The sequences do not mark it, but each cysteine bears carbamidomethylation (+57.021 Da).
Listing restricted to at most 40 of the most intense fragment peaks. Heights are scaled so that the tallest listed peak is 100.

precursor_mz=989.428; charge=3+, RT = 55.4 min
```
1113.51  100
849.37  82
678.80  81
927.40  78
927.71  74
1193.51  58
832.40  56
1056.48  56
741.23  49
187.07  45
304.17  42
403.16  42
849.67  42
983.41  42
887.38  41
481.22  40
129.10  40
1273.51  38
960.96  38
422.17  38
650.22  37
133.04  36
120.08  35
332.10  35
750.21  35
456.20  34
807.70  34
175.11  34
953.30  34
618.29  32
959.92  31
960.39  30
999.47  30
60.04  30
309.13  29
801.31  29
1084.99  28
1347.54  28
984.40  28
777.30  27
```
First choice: ADSFCCGGGGGGLWLDHEEESKPSEER
Posterior probability: 0.90
Fragment assignments:
```
1113.51  100 "y21(2+)"
849.37  82 "unassigned"
678.80  81 "y11(2+)"
927.40  78 "unassigned"
927.71  74 "unassigned"
1193.51  58 "y22(2+)"
832.40  56 "y7"
1056.48  56 "y19(2+)"
741.23  49 "b6"
187.07  45 "b2"
304.17  42 "unassigned"
403.16  42 "b4-18"
849.67  42 "unassigned"
983.41  42 "parent-18(3+)"
887.38  41 "unassigned"
481.22  40 "y8(2+)"
129.10  40 "unassigned"
1273.51  38 "y23(2+)"
960.96  38 "unassigned"
422.17  38 "unassigned"
650.22  37 "unassigned"
133.04  36 "unassigned"
120.08  35 "imm. F"
332.10  35 "internal CGGG"
750.21  35 "unassigned"
456.20  34 "unassigned"
807.70  34 "unassigned"
175.11  34 "y1"
953.30  34 "unassigned"
618.29  32 "unassigned"
959.92  31 "unassigned"
960.39  30 "unassigned"
999.47  30 "y17(2+)"
60.04  30 "imm. S"
309.13  29 "unassigned"
801.31  29 "unassigned"
1084.99  28 "y20(2+)"
1347.54  28 "unassigned"
984.40  28 "unassigned"
777.30  27 "unassigned"
```

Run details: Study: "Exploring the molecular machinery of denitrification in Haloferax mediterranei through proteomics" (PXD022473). organism=Haloferax mediterranei ATCC 33500. Experimental condition: strain: R-4 (ATCC 33500); material: membrane fraction (detergent micelles); genotype: wild type; treatment: anaerobic with 50 mM nitrate (denitrifying); time: 6 days anaerobic incubation; medium: 20% salt water with 0.5% yeast extract; extract: Triton X-100 solubilised membrane proteins; method: reversed-phase peptide LC, positive ESI QTOF, Auto MS/MS. The protease used was trypsin. The fragments were produced by CID.